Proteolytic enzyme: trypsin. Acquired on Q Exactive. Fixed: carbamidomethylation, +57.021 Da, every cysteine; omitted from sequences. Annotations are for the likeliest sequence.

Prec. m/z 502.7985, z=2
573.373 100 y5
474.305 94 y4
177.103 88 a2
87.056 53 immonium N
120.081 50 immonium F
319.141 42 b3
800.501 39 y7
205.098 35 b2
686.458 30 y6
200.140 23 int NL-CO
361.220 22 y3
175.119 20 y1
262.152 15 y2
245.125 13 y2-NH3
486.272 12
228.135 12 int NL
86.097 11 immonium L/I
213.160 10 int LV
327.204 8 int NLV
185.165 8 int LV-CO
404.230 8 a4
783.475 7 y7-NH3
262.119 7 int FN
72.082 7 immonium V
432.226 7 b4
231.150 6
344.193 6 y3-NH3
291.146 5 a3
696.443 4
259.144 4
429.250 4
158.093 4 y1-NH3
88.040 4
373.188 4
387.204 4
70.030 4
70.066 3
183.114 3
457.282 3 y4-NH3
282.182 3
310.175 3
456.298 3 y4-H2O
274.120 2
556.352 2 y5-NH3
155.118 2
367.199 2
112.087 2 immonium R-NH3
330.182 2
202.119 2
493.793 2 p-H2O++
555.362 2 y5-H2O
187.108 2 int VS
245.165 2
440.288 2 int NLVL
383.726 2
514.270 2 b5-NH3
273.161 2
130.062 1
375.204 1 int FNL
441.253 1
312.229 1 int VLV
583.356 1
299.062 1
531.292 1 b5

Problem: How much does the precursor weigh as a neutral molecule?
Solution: It comes to 1003.582 Da, via (m/z − 1.00728) × 2.

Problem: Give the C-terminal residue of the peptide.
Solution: Arginine, written R.

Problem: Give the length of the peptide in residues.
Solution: 9 amino acid residues.

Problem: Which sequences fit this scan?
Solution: GFNLVLVSR, 0.99

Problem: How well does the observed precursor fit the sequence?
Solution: We calculate m/z 502.7980, so the error is +1.0 ppm.

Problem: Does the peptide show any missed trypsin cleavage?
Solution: Zero missed sites.

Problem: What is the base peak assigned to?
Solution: For m/z 573.373, the assignment is y5: the last 5 residues (VLVSR), charge 1+.